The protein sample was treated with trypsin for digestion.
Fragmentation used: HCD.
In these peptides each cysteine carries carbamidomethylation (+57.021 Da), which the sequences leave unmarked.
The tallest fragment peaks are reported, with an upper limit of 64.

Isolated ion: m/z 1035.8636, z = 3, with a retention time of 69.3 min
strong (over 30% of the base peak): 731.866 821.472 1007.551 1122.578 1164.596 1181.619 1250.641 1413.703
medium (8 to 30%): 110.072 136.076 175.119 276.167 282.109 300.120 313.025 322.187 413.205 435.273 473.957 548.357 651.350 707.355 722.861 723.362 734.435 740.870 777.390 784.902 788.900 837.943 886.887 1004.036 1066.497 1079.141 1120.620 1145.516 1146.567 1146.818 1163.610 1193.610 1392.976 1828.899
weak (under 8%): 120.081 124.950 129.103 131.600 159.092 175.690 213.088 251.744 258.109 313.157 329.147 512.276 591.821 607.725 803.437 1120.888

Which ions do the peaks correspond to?
175.119 y1
322.187 y2
435.273 y3
548.357 y4
734.435 y5
821.472 y6
1007.551 y7
1122.578 y8
1193.610 y9
1250.641 y10
1413.703 y11
707.355 y11^2+
258.109 b2
329.147 b3
1181.619 b11
740.870 b14^2+
1163.610 b11-H2O
1164.596 b11-NH3
731.866 b14-H2O^2+
788.900 b15-NH3^2+
837.943 b16-H2O^2+
213.088 PD internal
282.109 PDS-H2O internal
300.120 PDS internal
413.205 LPDS internal
512.276 PDSLV internal
110.072 imm(H)
120.081 imm(F)
136.076 imm(Y)
159.092 imm(W)

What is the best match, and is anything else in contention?
QEATVLTSHTLPDSLVYGADWSWLLFR (firm)

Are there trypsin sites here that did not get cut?
None present.

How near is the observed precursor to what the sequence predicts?
The error is +2.6 ppm relative to the theoretical m/z of 1035.8609.